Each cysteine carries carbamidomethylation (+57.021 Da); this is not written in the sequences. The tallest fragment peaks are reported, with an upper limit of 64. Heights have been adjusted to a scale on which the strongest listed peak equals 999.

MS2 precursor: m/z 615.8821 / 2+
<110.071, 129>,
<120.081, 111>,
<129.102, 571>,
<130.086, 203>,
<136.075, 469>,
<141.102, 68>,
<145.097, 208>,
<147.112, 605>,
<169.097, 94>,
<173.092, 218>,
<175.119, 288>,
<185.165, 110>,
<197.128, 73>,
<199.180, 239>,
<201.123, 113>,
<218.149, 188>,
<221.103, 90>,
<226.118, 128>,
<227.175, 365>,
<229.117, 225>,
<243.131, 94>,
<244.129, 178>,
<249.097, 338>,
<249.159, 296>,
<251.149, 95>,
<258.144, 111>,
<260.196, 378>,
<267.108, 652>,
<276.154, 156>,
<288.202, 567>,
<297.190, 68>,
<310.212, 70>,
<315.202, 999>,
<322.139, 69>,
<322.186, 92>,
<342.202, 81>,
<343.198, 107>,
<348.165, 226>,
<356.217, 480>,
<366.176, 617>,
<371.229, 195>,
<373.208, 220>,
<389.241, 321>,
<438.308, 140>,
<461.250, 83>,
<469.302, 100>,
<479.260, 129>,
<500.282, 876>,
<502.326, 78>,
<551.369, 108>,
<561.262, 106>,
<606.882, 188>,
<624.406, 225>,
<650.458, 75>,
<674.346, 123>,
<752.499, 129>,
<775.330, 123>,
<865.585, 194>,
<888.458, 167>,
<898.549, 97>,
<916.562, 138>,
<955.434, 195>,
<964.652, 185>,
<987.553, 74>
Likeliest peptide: EHVIKPVIPAK
Certainty: near certain
Chemical formula: C58H99N15O14
Monoisotopic mass: 1229.7496 Da
Share of listed intensity explained: 42%
Cleavages seen: 7 of 10
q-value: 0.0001
Neutral mass: 1229.750 Da
Residues whose order the peaks leave open: E1-H2, P6-I8
Explained peaks: {"147.11": "y1", "218.15": "y2", "315.20": "y3", "624.41": "y6", "752.50": "y7", "865.59": "y8", "964.65": "y9", "267.11": "b2", "366.18": "b3", "479.26": "b4", "916.56": "b8", "129.10": "y1-H2O", "130.09": "y1-NH3", "201.12": "y2-NH3", "297.19": "y3-H2O", "249.10": "b2-H2O", "348.17": "b3-H2O", "461.25": "b4-H2O", "898.55": "b8-H2O", "310.21": "internal PVI", "438.31": "internal VIKP", "110.07": "immonium H"}

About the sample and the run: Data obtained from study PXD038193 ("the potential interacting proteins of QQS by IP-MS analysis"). The sample analysed here came from Arabidopsis thaliana. The sample: material: anthers; time: flower stage 12-15; genotype: wild type; extract: anti-FLAG immunoprecipitation. Proteins were cut into peptides with trypsin. Which instrument and fragmentation? LTQ and HCD.